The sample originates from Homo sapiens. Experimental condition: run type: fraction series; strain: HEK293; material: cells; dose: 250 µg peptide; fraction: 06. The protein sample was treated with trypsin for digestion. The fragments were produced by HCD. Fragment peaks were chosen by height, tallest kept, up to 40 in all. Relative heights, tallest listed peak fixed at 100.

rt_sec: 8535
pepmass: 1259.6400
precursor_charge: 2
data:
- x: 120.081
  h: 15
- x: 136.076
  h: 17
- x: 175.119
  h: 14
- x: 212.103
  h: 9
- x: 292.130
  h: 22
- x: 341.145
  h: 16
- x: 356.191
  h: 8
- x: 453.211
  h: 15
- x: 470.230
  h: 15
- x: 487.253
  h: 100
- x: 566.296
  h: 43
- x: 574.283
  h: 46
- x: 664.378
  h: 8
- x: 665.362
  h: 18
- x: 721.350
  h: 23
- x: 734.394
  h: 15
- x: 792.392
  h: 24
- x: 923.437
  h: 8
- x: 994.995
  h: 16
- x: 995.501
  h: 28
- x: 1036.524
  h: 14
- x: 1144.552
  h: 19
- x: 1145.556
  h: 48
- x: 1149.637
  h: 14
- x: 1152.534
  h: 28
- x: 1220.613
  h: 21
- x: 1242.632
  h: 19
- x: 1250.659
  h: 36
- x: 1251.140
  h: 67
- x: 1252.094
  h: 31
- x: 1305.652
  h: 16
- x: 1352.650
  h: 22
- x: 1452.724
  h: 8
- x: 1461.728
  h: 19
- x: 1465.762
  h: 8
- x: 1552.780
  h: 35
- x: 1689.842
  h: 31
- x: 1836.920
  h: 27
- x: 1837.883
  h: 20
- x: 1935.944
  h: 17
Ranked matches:
1. QVQNLVFHSLTVTQMAFSPNEK (0.99)
PTMs: none; Calculated mass: 2517.2686 Da; Mass error: -1.2 ppm; Matched intensity: 68%; Bonds covered: 15 of 21; Species: Homo sapiens; Measured neutral mass: 2517.265 Da
Assigned peaks:
  487.253 y4
  1251.140 precursor-NH3 2+
  574.283 y5
  566.296 b5-NH3
  1250.659 precursor-H2O 2+
  1552.780 y14
  1689.842 y15
  1152.534 y10
  1836.920 y16
  792.392 y7
  721.350 y6
  1352.650 y12
  665.362 b6-NH3
  1935.944 y17
  341.145 internal PNE
  453.211 b4-NH3
  470.230 b4
  734.394 b13 2+
  120.081 imm F
  1036.524 b9-NH3
  212.103 internal PN
  664.378 b6-H2O
  923.437 y8
  356.191 b3
  1465.762 y13